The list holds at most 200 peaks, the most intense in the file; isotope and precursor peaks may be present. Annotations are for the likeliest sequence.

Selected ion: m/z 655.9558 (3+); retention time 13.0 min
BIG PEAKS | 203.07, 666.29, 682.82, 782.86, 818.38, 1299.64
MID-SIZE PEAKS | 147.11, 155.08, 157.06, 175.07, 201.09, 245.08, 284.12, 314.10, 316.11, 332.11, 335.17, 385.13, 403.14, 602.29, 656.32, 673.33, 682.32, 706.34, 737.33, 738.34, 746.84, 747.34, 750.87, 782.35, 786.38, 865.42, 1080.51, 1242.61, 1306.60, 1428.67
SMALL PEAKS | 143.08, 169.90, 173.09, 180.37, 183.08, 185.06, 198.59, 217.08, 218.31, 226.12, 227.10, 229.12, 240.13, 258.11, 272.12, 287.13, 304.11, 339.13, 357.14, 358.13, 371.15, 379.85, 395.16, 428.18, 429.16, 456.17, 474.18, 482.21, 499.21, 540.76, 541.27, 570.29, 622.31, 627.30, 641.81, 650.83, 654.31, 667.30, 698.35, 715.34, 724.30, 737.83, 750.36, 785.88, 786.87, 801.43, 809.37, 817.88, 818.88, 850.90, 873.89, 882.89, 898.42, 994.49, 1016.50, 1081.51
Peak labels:
147.11 → y1
335.17 → y3
482.21 → y4
666.29 → y6
737.33 → y7
865.42 → y8
1080.51 → y10
540.76 → y10++
1306.60 → y12
682.32 → y13++
746.84 → y14++
782.35 → y15++
817.88 → y16++
203.07 → b2
332.11 → b3
403.14 → b4
474.18 → b5
602.29 → y6-CH4SO
673.33 → y7-CH4SO
801.43 → y8-CH4SO
1242.61 → y12-CH4SO
1299.64 → y13-CH4SO
1428.67 → y14-CH4SO
750.36 → y15-CH4SO++
809.37 → y16-NH3++
873.89 → y17-NH3++
185.06 → b2-H2O
314.10 → b3-H2O
385.13 → b4-H2O
456.17 → b5-H2O
175.07 → a2
304.11 → a3
143.08 → internal AA
155.08 → internal GP
173.09 → internal EA-CO
183.08 → internal EA-H2O
201.09 → internal EA
217.08 → internal ES
227.10 → internal PE
245.08 → internal DE
258.11 → internal AEG
272.12 → internal EAA
284.12 → internal EGP
316.11 → internal DEA
371.15 → internal GPES
570.29 → internal PESQK
667.30 → y6 isotope
738.34 → y7 isotope
1081.51 → y10 isotope
Putative peptide: SDEAAEGPESQKAPSM[Oxidation]GMK
How sure: 0.98
Error: +0.0 ppm | Matched intensity: 64% | Neutral mass: 1964.846 Da

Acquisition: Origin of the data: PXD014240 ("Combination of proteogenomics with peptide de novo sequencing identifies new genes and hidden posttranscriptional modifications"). Sample: Sordaria macrospora. Experimental condition: strain: R19027 (wild type); genotype: wild type; genome: PRJNA391581; material: mycelium; time: 7 days; medium: BMM liquid medium; method: trypsin digestion, pH 8. Cleaved with trypsin.